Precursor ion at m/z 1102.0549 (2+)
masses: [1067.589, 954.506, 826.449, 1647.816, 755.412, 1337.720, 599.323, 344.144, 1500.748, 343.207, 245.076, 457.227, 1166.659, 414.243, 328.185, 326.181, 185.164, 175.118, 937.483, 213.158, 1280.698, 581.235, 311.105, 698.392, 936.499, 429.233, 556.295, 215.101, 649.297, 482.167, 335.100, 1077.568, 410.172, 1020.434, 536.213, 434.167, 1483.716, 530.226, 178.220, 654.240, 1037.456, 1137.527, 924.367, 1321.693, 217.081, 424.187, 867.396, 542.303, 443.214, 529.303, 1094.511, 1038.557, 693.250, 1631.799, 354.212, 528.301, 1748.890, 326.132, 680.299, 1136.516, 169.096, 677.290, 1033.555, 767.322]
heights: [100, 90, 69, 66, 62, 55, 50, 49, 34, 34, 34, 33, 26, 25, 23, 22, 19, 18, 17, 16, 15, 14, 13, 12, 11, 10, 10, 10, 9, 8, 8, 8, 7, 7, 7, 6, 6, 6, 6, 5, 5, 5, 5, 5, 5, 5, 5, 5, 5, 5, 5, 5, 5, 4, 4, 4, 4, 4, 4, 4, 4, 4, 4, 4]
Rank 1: LVDEVFM[Dioxidation]GNVIQAGVGQAPAR
Match confidence: strong
Other candidates: none close
Modified residues: dioxidation on M7; Monoisotopic mass: 2202.1103 Da; Explained intensity: 88%; Bonds covered: 18 of 20; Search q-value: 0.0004; From protein: acetyl-CoA C-acetyltransferase (Fjoh_4612, A5FB08); Species: Flavobacterium johnsoniae; Measured neutral mass: 2202.095 Da
Ion assignments: 175.118 = y_1, 343.207 = y_3, 414.243 = y_4, 542.303 = y_5, 599.323 = y_6, 698.392 = y_7, 755.412 = y_8, 826.449 = y_9, 954.506 = y_10, 1067.589 = y_11, 1166.659 = y_12, 1280.698 = y_13, 1337.720 = y_14, 1500.748 = y_15, 1647.816 = y_16, 213.158 = b_2, 328.185 = b_3, 457.227 = b_4, 556.295 = b_5, 1037.456 = b_9, 1136.516 = b_10, 326.181 = y_3-NH3, 937.483 = y_10-NH3, 1483.716 = y_15-NH3, 1020.434 = b_9-NH3, 185.164 = a_2, 429.233 = a_4, 528.301 = a_5, 169.096 = int. AP, 215.101 = int. VD, 217.081 = int. DE-CO, 245.076 = int. DE, 311.105 = int. FM[Dioxidation], 326.132 = int. VDE-H2O, 335.100 = int. M[Dioxidation]GN, 344.144 = int. VDE, 410.172 = int. VFM[Dioxidation], 434.167 = int. M[Dioxidation]GNV, 443.214 = int. VDEV, 482.167 = int. FM[Dioxidation]GN, 1137.527 = b_10 isotope

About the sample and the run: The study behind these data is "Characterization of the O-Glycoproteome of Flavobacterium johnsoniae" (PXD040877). The sample derives from Flavobacterium johnsoniae UW101. Peptides were generated by digestion with trypsin. Mass spectrometer: Orbitrap Fusion Lumos.